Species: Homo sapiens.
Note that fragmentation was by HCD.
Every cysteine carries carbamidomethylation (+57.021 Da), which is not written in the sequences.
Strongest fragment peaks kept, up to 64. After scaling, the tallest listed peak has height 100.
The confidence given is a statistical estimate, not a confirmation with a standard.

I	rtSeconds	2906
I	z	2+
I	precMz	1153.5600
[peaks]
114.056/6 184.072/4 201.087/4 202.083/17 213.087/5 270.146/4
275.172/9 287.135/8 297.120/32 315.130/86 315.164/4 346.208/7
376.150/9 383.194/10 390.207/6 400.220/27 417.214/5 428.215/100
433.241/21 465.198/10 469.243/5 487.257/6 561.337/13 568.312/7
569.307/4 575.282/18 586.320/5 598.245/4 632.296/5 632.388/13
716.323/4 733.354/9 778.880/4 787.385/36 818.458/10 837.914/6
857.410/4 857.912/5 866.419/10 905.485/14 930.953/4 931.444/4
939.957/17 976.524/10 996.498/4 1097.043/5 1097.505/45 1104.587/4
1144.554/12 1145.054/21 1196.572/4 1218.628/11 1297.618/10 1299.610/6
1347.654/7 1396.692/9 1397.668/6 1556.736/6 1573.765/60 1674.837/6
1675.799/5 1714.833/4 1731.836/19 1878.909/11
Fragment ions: [(275.172, "y3 +GAK"), (346.208, "y4 +A"), (433.241, "y5 +S"), (561.337, "y6 +K"), (818.458, "y8 +WA"), (905.485, "y9 +S"), (976.524, "y10 +A"), (1104.587, "y11 +Q"), (1218.628, "y12 +N"), (1573.765, "y15 +PEE"), (787.385, "y15^2+"), (837.914, "y16^2+ +T"), (1731.836, "y17 +G"), (866.419, "y17^2+"), (1878.909, "y18 +F"), (939.957, "y18^2+"), (996.498, "y19^2+ +I"), (1097.043, "y21^2+ +SN"), (114.056, "b1 +(ac)-A"), (201.087, "b2 +S"), (315.130, "b3 +N"), (428.215, "b4 +I"), (575.282, "b5 +F"), (733.354, "b7 +GT"), (1556.736, "y15-NH3"), (778.880, "y15-NH3^2+"), (857.410, "y17-H2O^2+"), (857.912, "y17-NH3^2+"), (930.953, "y18-H2O^2+"), (931.444, "y18-NH3^2+"), (297.120, "b3-H2O"), (716.323, "b7-NH3"), (287.135, "a3"), (400.220, "a4"), (1144.554, "parent-H2O^2+"), (1145.054, "parent-NH3^2+"), (184.072, "int. SN-H2O"), (202.083, "int. SN"), (598.245, "int. PEENQ")]
What it could be:
* (ac)-ASNIFGTPEENQASWAKSAGAK (firm)
Mods: acetylation on the N-terminus
Formula: C100H152N28O35
Precursor mass error: +3.4 ppm
Cleavages seen: 16 of 21
From protein: Jupiter microtubule associated homolog 1 (JPT1, Q9UK76)
Protein positions: 48-69
Organism: Homo sapiens
Stretches of unproven order: P8-E10, W15-A16, G20-K22